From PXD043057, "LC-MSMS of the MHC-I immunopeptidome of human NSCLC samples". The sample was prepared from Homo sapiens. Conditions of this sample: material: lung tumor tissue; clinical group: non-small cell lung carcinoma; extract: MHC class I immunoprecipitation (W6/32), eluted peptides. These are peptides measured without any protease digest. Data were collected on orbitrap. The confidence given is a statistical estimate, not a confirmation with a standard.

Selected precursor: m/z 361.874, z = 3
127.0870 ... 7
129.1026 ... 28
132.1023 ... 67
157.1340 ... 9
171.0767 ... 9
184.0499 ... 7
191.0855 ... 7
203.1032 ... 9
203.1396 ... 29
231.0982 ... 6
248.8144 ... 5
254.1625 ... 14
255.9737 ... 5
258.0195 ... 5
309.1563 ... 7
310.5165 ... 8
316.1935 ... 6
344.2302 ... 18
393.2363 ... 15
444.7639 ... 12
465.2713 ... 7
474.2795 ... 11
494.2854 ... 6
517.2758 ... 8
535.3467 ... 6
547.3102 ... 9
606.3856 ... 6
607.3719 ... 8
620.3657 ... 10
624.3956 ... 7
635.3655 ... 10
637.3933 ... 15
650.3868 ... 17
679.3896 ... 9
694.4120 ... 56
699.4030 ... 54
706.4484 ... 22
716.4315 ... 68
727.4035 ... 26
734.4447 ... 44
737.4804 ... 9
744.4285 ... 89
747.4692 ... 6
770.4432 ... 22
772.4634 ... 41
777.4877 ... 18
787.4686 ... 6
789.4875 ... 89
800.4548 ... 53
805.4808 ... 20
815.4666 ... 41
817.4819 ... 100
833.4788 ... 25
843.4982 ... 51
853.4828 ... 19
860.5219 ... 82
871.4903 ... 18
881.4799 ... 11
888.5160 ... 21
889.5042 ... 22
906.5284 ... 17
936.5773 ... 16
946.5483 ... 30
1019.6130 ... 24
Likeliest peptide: M(+15.99)AQKRIHAL (very likely, 95%)
Modified residues: oxidation on M1 | Calculated monoisotopic mass: 1082.6019 Da | Bonds covered: 4 of 8 | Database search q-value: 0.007 | Taxon: Homo sapiens | Observed mass: 1082.600 Da | Order not fixed by the main ion series: A2-Q3, K4-H7
Peak assignments:
132.1023 y1
191.0855 a2
203.1396 y2
737.4804 y6
817.4819 b7-64
853.4828 a7
881.4799 b7
888.5160 b8-64
936.5773 y8